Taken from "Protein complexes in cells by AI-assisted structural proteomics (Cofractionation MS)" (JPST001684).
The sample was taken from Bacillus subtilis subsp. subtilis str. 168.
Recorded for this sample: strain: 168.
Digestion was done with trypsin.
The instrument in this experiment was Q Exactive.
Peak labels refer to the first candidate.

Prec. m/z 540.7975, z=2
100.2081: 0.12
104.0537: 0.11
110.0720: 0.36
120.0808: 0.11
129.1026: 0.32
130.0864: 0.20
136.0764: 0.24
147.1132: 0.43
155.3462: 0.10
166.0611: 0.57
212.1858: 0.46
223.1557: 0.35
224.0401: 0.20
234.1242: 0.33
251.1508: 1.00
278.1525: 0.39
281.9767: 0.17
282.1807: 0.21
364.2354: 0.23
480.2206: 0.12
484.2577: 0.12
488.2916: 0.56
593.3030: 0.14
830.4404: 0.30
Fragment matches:
y(1) +K 147.11
y(2) +M 278.15
y(4) +PI 488.29
y(7) +IND 830.44
y(8)++ +H 484.26
b(2) +LH 251.15
b(3) +I 364.24
b(5) +ND 593.30
y(1)-H2O 129.10
y(1)-NH3 130.09
a(2) 223.16
HIND internal 480.22
imm(M) 104.05
imm(H) 110.07
Peptide matches:
1. LHINDPIMK, 0.99
Elemental formula: C48H81N13O13S | Matched intensity: 65% | Taxon: Bacillus subtilis